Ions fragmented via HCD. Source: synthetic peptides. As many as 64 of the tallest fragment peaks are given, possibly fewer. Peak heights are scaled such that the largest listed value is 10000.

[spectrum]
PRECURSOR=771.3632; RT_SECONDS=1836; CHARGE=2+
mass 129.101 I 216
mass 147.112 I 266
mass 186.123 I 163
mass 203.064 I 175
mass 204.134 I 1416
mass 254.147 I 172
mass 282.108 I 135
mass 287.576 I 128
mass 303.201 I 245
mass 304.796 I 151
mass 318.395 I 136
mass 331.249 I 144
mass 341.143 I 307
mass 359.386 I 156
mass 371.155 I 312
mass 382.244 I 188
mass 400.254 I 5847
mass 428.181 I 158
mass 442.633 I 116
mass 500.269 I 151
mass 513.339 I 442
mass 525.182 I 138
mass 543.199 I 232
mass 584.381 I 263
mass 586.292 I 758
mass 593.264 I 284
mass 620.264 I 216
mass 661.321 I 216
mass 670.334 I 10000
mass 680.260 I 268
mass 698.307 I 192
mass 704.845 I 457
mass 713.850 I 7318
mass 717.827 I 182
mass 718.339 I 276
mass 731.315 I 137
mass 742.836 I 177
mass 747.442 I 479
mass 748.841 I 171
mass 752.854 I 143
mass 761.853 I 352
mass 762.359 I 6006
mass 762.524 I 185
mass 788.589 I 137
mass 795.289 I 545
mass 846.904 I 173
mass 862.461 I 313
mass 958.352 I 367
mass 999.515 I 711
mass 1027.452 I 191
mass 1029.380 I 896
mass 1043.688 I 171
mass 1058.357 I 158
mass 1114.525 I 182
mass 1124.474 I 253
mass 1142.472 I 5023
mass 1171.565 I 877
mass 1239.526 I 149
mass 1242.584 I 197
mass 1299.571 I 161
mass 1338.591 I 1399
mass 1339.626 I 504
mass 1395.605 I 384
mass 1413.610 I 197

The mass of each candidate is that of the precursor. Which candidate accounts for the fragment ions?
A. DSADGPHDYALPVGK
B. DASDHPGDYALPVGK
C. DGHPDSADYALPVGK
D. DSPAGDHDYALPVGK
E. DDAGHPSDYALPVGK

Chosen: D (DSPAGDHDYALPVGK).

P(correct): 0.99
Matched peaks:
129.101: y1-H2O
147.112: y1
186.123: y2-H2O
203.064: b2
204.134: y2
254.147: int. PVG
282.108: b3-H2O
303.201: y3
341.143: int. PAGD
371.155: b4
382.244: y4-H2O
400.254: y4
428.181: b5
500.269: y9++
513.339: y5
543.199: b6
584.381: y6
586.292: y11++
620.264: b12++
661.321: y13-H2O++
670.334: y13++
680.260: b7
698.307: b14++
704.845: y14-H2O++
713.850: y14++
747.442: y7
762.359: p-H2O++
795.289: b8
862.461: y8
958.352: b9
999.515: y9
1029.380: b10
1124.474: b11-H2O
1142.472: b11
1171.565: y11
1239.526: b12
1338.591: b13
1395.605: b14